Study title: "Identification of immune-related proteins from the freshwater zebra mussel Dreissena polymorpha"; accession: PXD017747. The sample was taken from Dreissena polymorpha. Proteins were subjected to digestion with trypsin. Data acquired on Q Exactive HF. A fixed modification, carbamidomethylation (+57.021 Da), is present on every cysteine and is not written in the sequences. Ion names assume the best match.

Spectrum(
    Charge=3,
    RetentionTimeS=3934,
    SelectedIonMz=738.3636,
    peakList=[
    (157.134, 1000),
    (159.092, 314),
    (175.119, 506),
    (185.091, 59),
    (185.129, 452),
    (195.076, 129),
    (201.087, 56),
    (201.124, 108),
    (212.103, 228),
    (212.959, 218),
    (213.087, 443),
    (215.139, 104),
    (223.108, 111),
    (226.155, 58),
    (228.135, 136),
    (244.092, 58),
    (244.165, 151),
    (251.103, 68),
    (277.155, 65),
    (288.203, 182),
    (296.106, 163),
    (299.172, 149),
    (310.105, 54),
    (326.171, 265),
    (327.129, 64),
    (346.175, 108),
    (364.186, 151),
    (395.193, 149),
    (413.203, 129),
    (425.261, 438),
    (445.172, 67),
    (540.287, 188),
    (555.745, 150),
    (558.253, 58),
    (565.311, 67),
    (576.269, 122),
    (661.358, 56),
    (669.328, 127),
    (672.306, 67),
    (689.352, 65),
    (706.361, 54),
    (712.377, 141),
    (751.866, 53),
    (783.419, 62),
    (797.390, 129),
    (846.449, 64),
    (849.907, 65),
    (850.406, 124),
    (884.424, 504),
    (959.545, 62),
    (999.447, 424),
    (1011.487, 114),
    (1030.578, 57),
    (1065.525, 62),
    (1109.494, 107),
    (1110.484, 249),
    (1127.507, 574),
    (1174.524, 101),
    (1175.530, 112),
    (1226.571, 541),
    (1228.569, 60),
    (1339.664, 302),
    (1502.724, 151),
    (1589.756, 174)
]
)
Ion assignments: 175.119 [y1 +R]; 288.203 [y2 +I]; 425.261 [y3 +H]; 540.287 [y4 +D]; 669.328 [y5 +E]; 797.390 [y6 +Q]; 884.424 [y7 +S]; 999.447 [y8 +D]; 1127.507 [y9 +Q]; 1226.571 [y10 +V]; 1339.664 [y11 +L]; 1502.724 [y12 +Y]; 751.866 [y12 2+]; 1589.756 [y13 +S]; 185.129 [b2 +AI]; 299.172 [b3 +N]; 1109.494 [y9-H2O]; 1110.484 [y9-NH3]; 555.745 [y9-NH3 2+]; 157.134 [a2]; 185.091 [int(PD-CO)]; 201.124 [int(LS)]; 212.103 [int(NP)]; 213.087 [int(PD)]; 223.108 [int(SY-CO)]; 228.135 [int(IN)]; 244.092 [int(QD)]; 251.103 [int(SY)]; 277.155 [int(YL)]; 326.171 [int(PDL)]; 327.129 [int(NPD)]; 346.175 [int(LSY-H2O)]; 364.186 [int(LSY)]; 413.203 [int(PDLS)]; 576.269 [int(PDLSY)]; 689.352 [int(PDLSYL)]
Candidates, best first:
1. AINPDLSYLVQDSQEDHIR | 99%
Calculated mass: 2212.0760 Da; Matched intensity: 75%; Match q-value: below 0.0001; From protein: E3 ubiquitin-protein ligase CBL (DPMN_194357, A0A9D3Y5V2); Species: Dreissena polymorpha; Precursor neutral mass: 2212.069 Da; Order not shown by the fragments: A1-I2, P4-L6